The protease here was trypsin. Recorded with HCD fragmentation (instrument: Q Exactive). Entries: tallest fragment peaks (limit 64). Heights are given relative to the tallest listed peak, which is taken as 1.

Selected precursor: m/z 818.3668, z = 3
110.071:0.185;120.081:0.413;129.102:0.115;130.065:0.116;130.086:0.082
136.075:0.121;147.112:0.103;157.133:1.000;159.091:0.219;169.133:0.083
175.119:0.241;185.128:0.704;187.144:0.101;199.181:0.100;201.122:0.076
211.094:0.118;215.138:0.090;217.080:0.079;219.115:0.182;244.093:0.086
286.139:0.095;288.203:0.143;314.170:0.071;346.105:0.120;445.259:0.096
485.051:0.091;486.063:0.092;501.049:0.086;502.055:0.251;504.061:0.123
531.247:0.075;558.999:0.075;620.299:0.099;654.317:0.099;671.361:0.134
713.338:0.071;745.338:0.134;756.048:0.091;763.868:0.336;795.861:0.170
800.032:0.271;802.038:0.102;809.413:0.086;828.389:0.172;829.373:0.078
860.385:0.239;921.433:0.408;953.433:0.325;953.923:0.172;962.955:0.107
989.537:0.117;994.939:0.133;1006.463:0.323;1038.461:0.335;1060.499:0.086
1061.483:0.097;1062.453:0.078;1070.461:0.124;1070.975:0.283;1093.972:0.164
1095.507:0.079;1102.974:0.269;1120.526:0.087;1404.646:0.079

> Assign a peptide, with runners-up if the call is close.
ALESM[Oxidation]WETWLEM[Oxidation]NEPENRR, high, 99%

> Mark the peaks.
157.133 = a2, 159.091 = imm(W), 175.119 = y1, 185.128 = b2, 314.170 = b3, 445.259 = y3, 531.247 = y8++, 671.361 = y5, 745.338 = y11++, 763.868 = y12-CH4SO++, 795.861 = y12++, 828.389 = y13-CH4SO++, 860.385 = y13++, 921.433 = y14-CH4SO++, 953.433 = y14++, 1038.461 = y16-CH4SO++, 1061.483 = y8, 1070.461 = y16++